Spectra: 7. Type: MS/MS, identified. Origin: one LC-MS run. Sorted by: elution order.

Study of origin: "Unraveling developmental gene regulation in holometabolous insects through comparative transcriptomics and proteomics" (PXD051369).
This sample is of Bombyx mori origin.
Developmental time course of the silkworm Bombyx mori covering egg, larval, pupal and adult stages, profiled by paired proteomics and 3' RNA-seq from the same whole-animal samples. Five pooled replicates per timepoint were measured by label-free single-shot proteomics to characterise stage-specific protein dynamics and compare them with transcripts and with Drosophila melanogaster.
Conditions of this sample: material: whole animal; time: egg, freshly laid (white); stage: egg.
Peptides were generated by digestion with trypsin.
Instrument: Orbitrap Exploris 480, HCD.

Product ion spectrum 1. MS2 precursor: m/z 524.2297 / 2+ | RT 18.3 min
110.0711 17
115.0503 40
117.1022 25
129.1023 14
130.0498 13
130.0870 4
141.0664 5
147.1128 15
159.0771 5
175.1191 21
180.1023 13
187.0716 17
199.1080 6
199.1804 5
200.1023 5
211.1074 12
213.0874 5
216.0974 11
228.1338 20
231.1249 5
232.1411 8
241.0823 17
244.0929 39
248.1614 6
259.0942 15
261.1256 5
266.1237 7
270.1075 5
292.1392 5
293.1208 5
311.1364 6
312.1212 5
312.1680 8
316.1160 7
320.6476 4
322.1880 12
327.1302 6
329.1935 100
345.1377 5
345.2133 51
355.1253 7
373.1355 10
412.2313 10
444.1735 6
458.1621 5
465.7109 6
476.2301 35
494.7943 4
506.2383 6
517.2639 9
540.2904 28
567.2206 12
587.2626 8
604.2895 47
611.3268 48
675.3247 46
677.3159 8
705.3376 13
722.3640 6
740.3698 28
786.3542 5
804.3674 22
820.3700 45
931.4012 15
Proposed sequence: GGEEAQM(ox)PGR
P(correct): 99%
Could also be: nothing close
Formula: C40H66N14O17S
Share of listed intensity explained: 60%
Observed mass: 1046.445 Da
Order not fixed by the main ion series: none
Fragment ions:
110.0711 17 unknown
115.0503 40 b2
117.1022 25 unknown
129.1023 14 unknown
130.0498 13 unknown
130.0870 4 unknown
141.0664 5 unknown
147.1128 15 unknown
159.0771 5 int GE-CO
175.1191 21 y1
180.1023 13 unknown
187.0716 17 int GE
199.1080 6 unknown
199.1804 5 unknown
200.1023 5 int AQ
211.1074 12 unknown
213.0874 5 unknown
216.0974 11 a3
228.1338 20 unknown
231.1249 5 unknown
232.1411 8 y2
241.0823 17 int EE-H2O
244.0929 39 b3
248.1614 6 unknown
259.0942 15 int EE
261.1256 5 unknown
266.1237 7 unknown
270.1075 5 unknown
292.1392 5 unknown
293.1208 5 unknown
311.1364 6 unknown
312.1212 5 unknown
312.1680 8 y3-NH3
316.1160 7 int GEE
320.6476 4 unknown
322.1880 12 unknown
327.1302 6 unknown
329.1935 100 y3
345.1377 5 a4
345.2133 51 unknown
355.1253 7 b4-H2O
373.1355 10 b4
412.2313 10 y4-CH4SO
444.1735 6 b5
458.1621 5 unknown
465.7109 6 unknown
476.2301 35 y4
494.7943 4 unknown
506.2383 6 unknown
517.2639 9 unknown
540.2904 28 y5-CH4SO
567.2206 12 unknown
587.2626 8 y5-NH3
604.2895 47 y5
611.3268 48 y6-CH4SO
675.3247 46 y6
677.3159 8 unknown
705.3376 13 unknown
722.3640 6 unknown
740.3698 28 y7-CH4SO
786.3542 5 y7-H2O
804.3674 22 y7
820.3700 45 unknown
931.4012 15 unknown
Further peaks fit a co-eluting peptide: VQDTSGDPTK, charge 2, m/z 524.25; its peaks: 147.1128 y1, 228.1338 b2, 248.1614 y2, 345.2133 y3, 517.2639 y5, 705.3376 y7, 820.3700 y8

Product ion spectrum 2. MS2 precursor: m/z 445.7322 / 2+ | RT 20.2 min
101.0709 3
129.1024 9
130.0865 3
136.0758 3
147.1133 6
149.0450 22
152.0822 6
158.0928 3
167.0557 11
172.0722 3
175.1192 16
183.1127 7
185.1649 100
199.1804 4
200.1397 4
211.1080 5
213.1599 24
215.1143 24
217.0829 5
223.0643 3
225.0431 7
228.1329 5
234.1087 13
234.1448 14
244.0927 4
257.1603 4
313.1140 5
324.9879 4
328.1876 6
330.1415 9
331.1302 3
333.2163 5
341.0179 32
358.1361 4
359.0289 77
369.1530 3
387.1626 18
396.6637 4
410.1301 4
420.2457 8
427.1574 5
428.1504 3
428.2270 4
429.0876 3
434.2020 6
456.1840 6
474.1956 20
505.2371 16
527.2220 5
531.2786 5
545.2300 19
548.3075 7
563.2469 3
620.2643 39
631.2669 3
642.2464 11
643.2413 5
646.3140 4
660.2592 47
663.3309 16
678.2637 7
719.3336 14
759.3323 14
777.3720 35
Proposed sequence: INDQSVSK
P(correct): 90%
Could also be: nothing close
Formula: C36H63N11O15
Share of listed intensity explained: 16%
Observed mass: 889.450 Da
Order not fixed by the main ion series: none
Fragment ions:
101.0709 3 imm Q
129.1024 9 y1-H2O
130.0865 3 y1-NH3
136.0758 3 unknown
147.1133 6 y1
149.0450 22 unknown
152.0822 6 unknown
158.0928 3 unknown
167.0557 11 unknown
172.0722 3 unknown
175.1192 16 unknown
183.1127 7 unknown
185.1649 100 unknown
199.1804 4 unknown
200.1397 4 a2
211.1080 5 b2-NH3
213.1599 24 unknown
215.1143 24 unknown
217.0829 5 unknown
223.0643 3 unknown
225.0431 7 unknown
228.1329 5 b2
234.1087 13 unknown
234.1448 14 y2
244.0927 4 unknown
257.1603 4 unknown
313.1140 5 unknown
324.9879 4 unknown
328.1876 6 unknown
330.1415 9 unknown
331.1302 3 unknown
333.2163 5 y3
341.0179 32 unknown
358.1361 4 unknown
359.0289 77 unknown
369.1530 3 unknown
387.1626 18 unknown
396.6637 4 unknown
410.1301 4 unknown
420.2457 8 y4
427.1574 5 unknown
428.1504 3 unknown
428.2270 4 unknown
429.0876 3 unknown
434.2020 6 unknown
456.1840 6 unknown
474.1956 20 unknown
505.2371 16 unknown
527.2220 5 unknown
531.2786 5 y5-NH3
545.2300 19 unknown
548.3075 7 y5
563.2469 3 unknown
620.2643 39 unknown
631.2669 3 unknown
642.2464 11 unknown
643.2413 5 unknown
646.3140 4 y6-NH3
660.2592 47 unknown
663.3309 16 y6
678.2637 7 unknown
719.3336 14 unknown
759.3323 14 unknown
777.3720 35 y7

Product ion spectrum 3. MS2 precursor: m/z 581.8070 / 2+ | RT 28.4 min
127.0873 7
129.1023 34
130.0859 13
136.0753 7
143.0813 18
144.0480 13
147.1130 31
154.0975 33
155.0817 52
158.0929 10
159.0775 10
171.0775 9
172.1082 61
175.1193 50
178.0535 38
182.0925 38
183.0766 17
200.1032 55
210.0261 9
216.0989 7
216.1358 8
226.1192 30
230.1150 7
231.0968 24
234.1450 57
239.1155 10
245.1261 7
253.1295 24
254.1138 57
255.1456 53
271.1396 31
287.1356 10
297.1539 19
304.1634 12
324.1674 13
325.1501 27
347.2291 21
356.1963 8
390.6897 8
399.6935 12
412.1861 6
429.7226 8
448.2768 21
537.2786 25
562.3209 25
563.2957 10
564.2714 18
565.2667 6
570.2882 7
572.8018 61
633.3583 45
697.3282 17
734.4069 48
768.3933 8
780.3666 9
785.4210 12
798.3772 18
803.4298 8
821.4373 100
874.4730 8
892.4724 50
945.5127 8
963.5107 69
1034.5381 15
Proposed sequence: QAAASTANTLSK
P(correct): 99%
Could also be: nothing close
Formula: C47H83N15O19
Share of listed intensity explained: 65%
Observed mass: 1161.599 Da
Order not fixed by the main ion series: Q1-A2
Fragment ions:
127.0873 7 unknown
129.1023 34 y1-H2O
130.0859 13 y1-NH3
136.0753 7 unknown
143.0813 18 int AA
144.0480 13 unknown
147.1130 31 y1
154.0975 33 unknown
155.0817 52 unknown
158.0929 10 unknown
159.0775 10 int AS
171.0775 9 unknown
172.1082 61 a2
175.1193 50 unknown
178.0535 38 unknown
182.0925 38 b2-H2O
183.0766 17 b2-NH3
200.1032 55 b2
210.0261 9 unknown
216.0989 7 int NT
216.1358 8 y2-H2O
226.1192 30 unknown
230.1150 7 int AAS
231.0968 24 unknown
234.1450 57 y2
239.1155 10 unknown
245.1261 7 unknown
253.1295 24 b3-H2O
254.1138 57 b3-NH3
255.1456 53 unknown
271.1396 31 b3
287.1356 10 int TAN
297.1539 19 unknown
304.1634 12 unknown
324.1674 13 b4-H2O
325.1501 27 b4-NH3
347.2291 21 y3
356.1963 8 unknown
390.6897 8 unknown
399.6935 12 unknown
412.1861 6 b5-NH3
429.7226 8 unknown
448.2768 21 y4
537.2786 25 unknown
562.3209 25 y5
563.2957 10 unknown
564.2714 18 unknown
565.2667 6 unknown
570.2882 7 unknown
572.8018 61 p-H2O²⁺
633.3583 45 y6
697.3282 17 b8-H2O
734.4069 48 y7
768.3933 8 unknown
780.3666 9 unknown
785.4210 12 unknown
798.3772 18 b9-H2O
803.4298 8 y8-H2O
821.4373 100 y8
874.4730 8 unknown
892.4724 50 y9
945.5127 8 unknown
963.5107 69 y10
1034.5381 15 unknown

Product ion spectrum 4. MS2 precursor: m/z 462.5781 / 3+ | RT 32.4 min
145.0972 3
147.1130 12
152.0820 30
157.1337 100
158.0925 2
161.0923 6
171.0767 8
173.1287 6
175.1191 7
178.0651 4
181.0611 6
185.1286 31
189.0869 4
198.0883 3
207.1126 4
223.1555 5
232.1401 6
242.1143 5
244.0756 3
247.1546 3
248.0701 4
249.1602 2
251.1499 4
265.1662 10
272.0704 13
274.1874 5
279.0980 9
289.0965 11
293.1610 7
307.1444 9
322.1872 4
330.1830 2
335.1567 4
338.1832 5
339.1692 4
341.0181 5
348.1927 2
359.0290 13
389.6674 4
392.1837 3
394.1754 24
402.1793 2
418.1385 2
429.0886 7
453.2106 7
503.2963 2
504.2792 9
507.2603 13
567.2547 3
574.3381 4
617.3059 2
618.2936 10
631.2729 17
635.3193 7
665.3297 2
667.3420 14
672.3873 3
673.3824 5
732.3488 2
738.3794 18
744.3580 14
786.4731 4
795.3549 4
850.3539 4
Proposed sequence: SLHPETFANNKK
P(correct): 90%
Could also be: nothing close
Formula: C61H96N18O19
Share of listed intensity explained: 6%
Observed mass: 1384.712 Da
Order not fixed by the main ion series: S1-H3, P4-T6, N9-K11
Fragment ions:
145.0972 3 unknown
147.1130 12 y1
152.0820 30 unknown
157.1337 100 unknown
158.0925 2 unknown
161.0923 6 unknown
171.0767 8 unknown
173.1287 6 a2
175.1191 7 unknown
178.0651 4 unknown
181.0611 6 unknown
185.1286 31 unknown
189.0869 4 unknown
198.0883 3 unknown
207.1126 4 unknown
223.1555 5 unknown
232.1401 6 unknown
242.1143 5 unknown
244.0756 3 unknown
247.1546 3 unknown
248.0701 4 unknown
249.1602 2 unknown
251.1499 4 unknown
265.1662 10 unknown
272.0704 13 unknown
274.1874 5 unknown
279.0980 9 unknown
289.0965 11 unknown
293.1610 7 unknown
307.1444 9 unknown
322.1872 4 unknown
330.1830 2 unknown
335.1567 4 unknown
338.1832 5 b3
339.1692 4 unknown
341.0181 5 unknown
348.1927 2 unknown
359.0290 13 unknown
389.6674 4 unknown
392.1837 3 unknown
394.1754 24 unknown
402.1793 2 unknown
418.1385 2 unknown
429.0886 7 unknown
453.2106 7 unknown
503.2963 2 y4
504.2792 9 unknown
507.2603 13 unknown
567.2547 3 unknown
574.3381 4 y5
617.3059 2 unknown
618.2936 10 unknown
631.2729 17 unknown
635.3193 7 unknown
665.3297 2 b6
667.3420 14 unknown
672.3873 3 unknown
673.3824 5 unknown
732.3488 2 unknown
738.3794 18 unknown
744.3580 14 unknown
786.4731 4 unknown
795.3549 4 unknown
850.3539 4 unknown

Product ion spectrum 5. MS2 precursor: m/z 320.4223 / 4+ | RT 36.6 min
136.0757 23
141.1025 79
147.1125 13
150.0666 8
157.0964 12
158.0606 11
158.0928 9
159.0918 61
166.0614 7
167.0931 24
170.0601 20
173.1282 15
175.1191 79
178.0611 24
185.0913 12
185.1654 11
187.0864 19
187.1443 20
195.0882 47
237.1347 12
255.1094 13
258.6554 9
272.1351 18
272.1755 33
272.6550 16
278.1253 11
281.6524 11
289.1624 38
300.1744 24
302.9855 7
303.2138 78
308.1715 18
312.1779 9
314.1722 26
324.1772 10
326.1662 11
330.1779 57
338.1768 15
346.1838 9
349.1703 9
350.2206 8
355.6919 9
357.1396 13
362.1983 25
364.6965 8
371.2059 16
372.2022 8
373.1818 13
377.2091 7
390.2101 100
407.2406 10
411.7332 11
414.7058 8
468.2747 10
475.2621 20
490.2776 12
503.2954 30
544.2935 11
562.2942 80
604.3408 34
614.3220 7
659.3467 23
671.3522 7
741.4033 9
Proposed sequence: MGHIVHTLTNR
P(correct): 90%
Could also be: nothing close
Formula: C54H91N19O15S
Share of listed intensity explained: 32%
Observed mass: 1277.660 Da
Order not fixed by the main ion series: M1-V5
Fragment ions:
136.0757 23 unknown
141.1025 79 unknown
147.1125 13 unknown
150.0666 8 unknown
157.0964 12 unknown
158.0606 11 unknown
158.0928 9 y1-NH3
159.0918 61 unknown
166.0614 7 unknown
167.0931 24 unknown
170.0601 20 unknown
173.1282 15 unknown
175.1191 79 y1
178.0611 24 unknown
185.0913 12 unknown
185.1654 11 unknown
187.0864 19 unknown
187.1443 20 unknown
195.0882 47 unknown
237.1347 12 unknown
255.1094 13 unknown
258.6554 9 unknown
272.1351 18 y2-NH3
272.1755 33 unknown
272.6550 16 unknown
278.1253 11 unknown
281.6524 11 unknown
289.1624 38 y2
300.1744 24 unknown
302.9855 7 unknown
303.2138 78 unknown
308.1715 18 int GHI
312.1779 9 unknown
314.1722 26 unknown
324.1772 10 unknown
326.1662 11 unknown
330.1779 57 unknown
338.1768 15 b6²⁺
346.1838 9 unknown
349.1703 9 unknown
350.2206 8 int HIV
355.6919 9 unknown
357.1396 13 unknown
362.1983 25 y6-H2O²⁺
364.6965 8 unknown
371.2059 16 y6²⁺
372.2022 8 y3-H2O
373.1818 13 y3-NH3
377.2091 7 unknown
390.2101 100 y3
407.2406 10 int GHIV
411.7332 11 y7-H2O²⁺
414.7058 8 unknown
468.2747 10 y8-H2O²⁺
475.2621 20 unknown
490.2776 12 unknown
503.2954 30 y4
544.2935 11 unknown
562.2942 80 unknown
604.3408 34 y5
614.3220 7 unknown
659.3467 23 unknown
671.3522 7 unknown
741.4033 9 y6

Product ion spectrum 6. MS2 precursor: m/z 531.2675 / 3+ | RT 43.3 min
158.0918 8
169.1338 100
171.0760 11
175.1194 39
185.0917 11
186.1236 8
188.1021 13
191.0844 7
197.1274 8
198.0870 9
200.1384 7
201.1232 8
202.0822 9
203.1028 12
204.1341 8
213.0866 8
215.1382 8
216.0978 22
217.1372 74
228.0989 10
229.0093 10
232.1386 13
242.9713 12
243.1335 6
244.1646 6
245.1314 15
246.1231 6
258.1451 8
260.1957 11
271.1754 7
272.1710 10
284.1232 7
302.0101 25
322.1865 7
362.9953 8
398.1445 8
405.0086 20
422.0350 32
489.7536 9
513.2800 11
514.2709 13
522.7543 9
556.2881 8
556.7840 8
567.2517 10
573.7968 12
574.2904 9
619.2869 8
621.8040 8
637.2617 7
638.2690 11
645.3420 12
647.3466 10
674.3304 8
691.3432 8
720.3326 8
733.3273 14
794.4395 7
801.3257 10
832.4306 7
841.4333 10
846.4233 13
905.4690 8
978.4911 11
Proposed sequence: LMSNPAHSVEHIEK
P(correct): 90%
Could also be: nothing close
Formula: C68H110N20O22S
Share of listed intensity explained: 20%
Observed mass: 1590.781 Da
Order not fixed by the main ion series: L1-M2, S3-N4, P5-A6, S8-K14
Fragment ions:
158.0918 8 unknown
169.1338 100 unknown
171.0760 11 unknown
175.1194 39 unknown
185.0917 11 unknown
186.1236 8 unknown
188.1021 13 unknown
191.0844 7 unknown
197.1274 8 unknown
198.0870 9 unknown
200.1384 7 unknown
201.1232 8 unknown
202.0822 9 unknown
203.1028 12 unknown
204.1341 8 unknown
213.0866 8 unknown
215.1382 8 unknown
216.0978 22 unknown
217.1372 74 a2
228.0989 10 unknown
229.0093 10 unknown
232.1386 13 unknown
242.9713 12 unknown
243.1335 6 unknown
244.1646 6 unknown
245.1314 15 b2
246.1231 6 unknown
258.1451 8 y2-H2O
260.1957 11 unknown
271.1754 7 unknown
272.1710 10 unknown
284.1232 7 unknown
302.0101 25 unknown
322.1865 7 unknown
362.9953 8 unknown
398.1445 8 unknown
405.0086 20 unknown
422.0350 32 unknown
489.7536 9 y8²⁺
513.2800 11 unknown
514.2709 13 unknown
522.7543 9 unknown
556.2881 8 unknown
556.7840 8 unknown
567.2517 10 unknown
573.7968 12 y10²⁺
574.2904 9 unknown
619.2869 8 unknown
621.8040 8 y11-H2O²⁺
637.2617 7 unknown
638.2690 11 unknown
645.3420 12 unknown
647.3466 10 unknown
674.3304 8 y12²⁺
691.3432 8 unknown
720.3326 8 unknown
733.3273 14 b7-H2O
794.4395 7 unknown
801.3257 10 unknown
832.4306 7 unknown
841.4333 10 y7
846.4233 13 unknown
905.4690 8 unknown
978.4911 11 y8

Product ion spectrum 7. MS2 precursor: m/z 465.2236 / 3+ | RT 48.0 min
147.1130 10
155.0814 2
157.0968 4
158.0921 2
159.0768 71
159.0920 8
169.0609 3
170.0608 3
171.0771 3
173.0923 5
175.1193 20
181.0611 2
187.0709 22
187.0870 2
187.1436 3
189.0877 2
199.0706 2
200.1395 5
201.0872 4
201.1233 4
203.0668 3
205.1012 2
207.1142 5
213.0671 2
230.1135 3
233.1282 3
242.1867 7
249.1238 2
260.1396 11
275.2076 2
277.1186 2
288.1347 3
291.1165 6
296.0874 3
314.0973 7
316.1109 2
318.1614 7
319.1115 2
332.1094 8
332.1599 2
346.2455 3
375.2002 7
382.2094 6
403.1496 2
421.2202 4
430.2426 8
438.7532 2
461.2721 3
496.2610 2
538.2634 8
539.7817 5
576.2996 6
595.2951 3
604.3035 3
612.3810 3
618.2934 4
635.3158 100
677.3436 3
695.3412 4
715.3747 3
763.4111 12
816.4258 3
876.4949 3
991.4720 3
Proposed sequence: DAESDLKPYAER
P(correct): 99%
Could also be: nothing close
Formula: C59H92N16O23
Share of listed intensity explained: 71%
Observed mass: 1392.649 Da
Order not fixed by the main ion series: D1-A2, A10-E11
Fragment ions:
147.1130 10 unknown
155.0814 2 unknown
157.0968 4 unknown
158.0921 2 y1-NH3
159.0768 71 a2
159.0920 8 unknown
169.0609 3 b2-H2O
170.0608 3 unknown
171.0771 3 unknown
173.0923 5 int AE-CO
175.1193 20 y1
181.0611 2 unknown
187.0709 22 b2
187.0870 2 unknown
187.1436 3 unknown
189.0877 2 unknown
199.0706 2 unknown
200.1395 5 unknown
201.0872 4 int AE
201.1233 4 unknown
203.0668 3 int SD
205.1012 2 unknown
207.1142 5 unknown
213.0671 2 unknown
230.1135 3 unknown
233.1282 3 unknown
242.1867 7 int LK
249.1238 2 unknown
260.1396 11 unknown
275.2076 2 unknown
277.1186 2 unknown
288.1347 3 unknown
291.1165 6 unknown
296.0874 3 unknown
314.0973 7 int ESD-H2O
316.1109 2 b3
318.1614 7 y5²⁺
319.1115 2 unknown
332.1094 8 int ESD
332.1599 2 int PYA
346.2455 3 unknown
375.2002 7 y3
382.2094 6 y6²⁺
403.1496 2 b4
421.2202 4 unknown
430.2426 8 y7-NH3²⁺
438.7532 2 y7²⁺
461.2721 3 unknown
496.2610 2 y8²⁺
538.2634 8 y4
539.7817 5 y9²⁺
576.2996 6 unknown
595.2951 3 y10-H2O²⁺
604.3035 3 y10²⁺
612.3810 3 unknown
618.2934 4 y5-NH3
635.3158 100 y5
677.3436 3 unknown
695.3412 4 unknown
715.3747 3 unknown
763.4111 12 y6
816.4258 3 unknown
876.4949 3 y7
991.4720 3 unknown